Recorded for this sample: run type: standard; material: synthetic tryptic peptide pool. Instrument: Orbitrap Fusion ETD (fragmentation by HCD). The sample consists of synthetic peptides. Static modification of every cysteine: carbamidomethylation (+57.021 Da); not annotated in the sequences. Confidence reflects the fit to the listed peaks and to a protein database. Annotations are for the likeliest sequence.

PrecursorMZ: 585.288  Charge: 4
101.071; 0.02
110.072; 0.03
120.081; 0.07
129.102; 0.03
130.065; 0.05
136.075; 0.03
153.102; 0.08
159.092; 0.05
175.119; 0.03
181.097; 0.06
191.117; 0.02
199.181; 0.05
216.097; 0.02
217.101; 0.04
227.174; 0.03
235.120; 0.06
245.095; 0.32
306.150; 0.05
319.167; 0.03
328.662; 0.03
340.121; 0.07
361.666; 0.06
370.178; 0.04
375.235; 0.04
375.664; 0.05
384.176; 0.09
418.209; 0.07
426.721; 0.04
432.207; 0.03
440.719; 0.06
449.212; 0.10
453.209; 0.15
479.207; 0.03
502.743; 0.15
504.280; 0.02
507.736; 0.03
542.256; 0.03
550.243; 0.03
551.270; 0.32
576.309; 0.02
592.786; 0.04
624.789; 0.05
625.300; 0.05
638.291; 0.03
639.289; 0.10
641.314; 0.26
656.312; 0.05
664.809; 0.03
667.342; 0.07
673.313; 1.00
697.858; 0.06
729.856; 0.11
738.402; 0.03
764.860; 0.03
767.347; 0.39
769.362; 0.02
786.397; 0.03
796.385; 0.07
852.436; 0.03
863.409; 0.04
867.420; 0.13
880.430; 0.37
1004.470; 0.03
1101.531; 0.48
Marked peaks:
y11^2+ 673.313
y9 1101.531
b6 767.347
b7 880.430
y9^2+ 551.270
internal PM[Oxidation] 245.095
y11-CH4SO^2+ 641.314
y8^2+ 502.743
b4 453.209
y7 867.420
y12^2+ 729.856
y11^3+ 449.212
b5 639.289
b6^2+ 384.176
y6 796.385
b3 340.121
y5 667.342
b7^2+ 440.719
y12-CH4SO^2+ 697.858
internal PH 235.120
y10^2+ 624.789
imm. W 159.092
y10^2+ isotope 625.300
internal LL-CO 199.181
b6-NH3^2+ 375.664
y10-CH4SO^2+ 592.786
b7-NH3 863.409
y3 375.235
internal PM[Oxidation]-CO 217.101
internal PM[Oxidation]PH 479.207
imm. H 110.072
y8 1004.470
y1 175.119
internal LL 227.174
internal PM[Oxidation]PHA 550.243
a7 852.436
b7-NH3^2+ 432.207
y13^2+ 786.397
imm. Y 136.075
y4 504.280
imm. Q 101.071
Best hit: DSHLWQLLPM[Oxidation]PHAEYEVTR
Probability correct: 0.99
Next best: nothing close
Mods: oxidation on M10; Calculated mass: 2337.1212 Da; Share of listed intensity explained: 85%; Backbone bonds with an ion: 15 of 18; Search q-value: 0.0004; Observed mass: 2337.123 Da; Order not shown by the fragments: D1-H3, V17-T18